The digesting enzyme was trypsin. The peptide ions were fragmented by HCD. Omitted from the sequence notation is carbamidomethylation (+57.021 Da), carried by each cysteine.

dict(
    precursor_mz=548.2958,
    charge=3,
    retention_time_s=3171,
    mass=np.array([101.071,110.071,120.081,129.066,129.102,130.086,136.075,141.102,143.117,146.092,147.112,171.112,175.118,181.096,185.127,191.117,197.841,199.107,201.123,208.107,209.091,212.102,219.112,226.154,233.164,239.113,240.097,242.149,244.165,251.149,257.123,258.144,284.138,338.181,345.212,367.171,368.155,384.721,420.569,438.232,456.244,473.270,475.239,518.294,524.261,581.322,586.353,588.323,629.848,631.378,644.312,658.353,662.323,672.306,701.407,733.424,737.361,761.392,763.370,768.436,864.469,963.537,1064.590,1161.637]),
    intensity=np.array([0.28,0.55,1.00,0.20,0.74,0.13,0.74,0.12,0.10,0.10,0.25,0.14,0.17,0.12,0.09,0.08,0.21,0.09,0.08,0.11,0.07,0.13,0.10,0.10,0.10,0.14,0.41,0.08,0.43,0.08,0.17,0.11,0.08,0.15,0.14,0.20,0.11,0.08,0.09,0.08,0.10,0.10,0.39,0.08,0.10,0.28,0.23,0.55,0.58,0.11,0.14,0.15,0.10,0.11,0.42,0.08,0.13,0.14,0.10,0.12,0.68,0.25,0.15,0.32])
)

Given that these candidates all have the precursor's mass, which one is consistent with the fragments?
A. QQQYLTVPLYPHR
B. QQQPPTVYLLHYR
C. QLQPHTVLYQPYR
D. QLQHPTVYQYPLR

The answer is B. Count of matched b and y ions: 3 for A, 12 for B, 3 for C and 2 for D.

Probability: 0.99
Annotation:
imm Y: 136.075
y6: 864.469
y10^2: 629.848
imm H: 110.071
y4: 588.323
y5: 701.407
b2-NH3: 240.097
y3: 475.239
y9: 1161.637
a1: 101.071
y9^2: 581.322
y7: 963.537
b3-H2O: 367.171
y1: 175.118
b2: 257.123
y8: 1064.590
y2: 338.181
b2-H2O: 239.113
b7-H2O: 761.392
int PT-CO: 171.112
int PT-H2O: 181.096
b3-NH3: 368.155
b6-H2O: 662.323
int PT: 199.107
int TV: 201.123
int LH: 251.149
Probably mixed in: LKGEMM[Oxidation]DLQHGSLFLQTPK (4+), giving y1 147.112, y2 244.165, y3 345.212, y4 473.270, y5 586.353, y6 733.424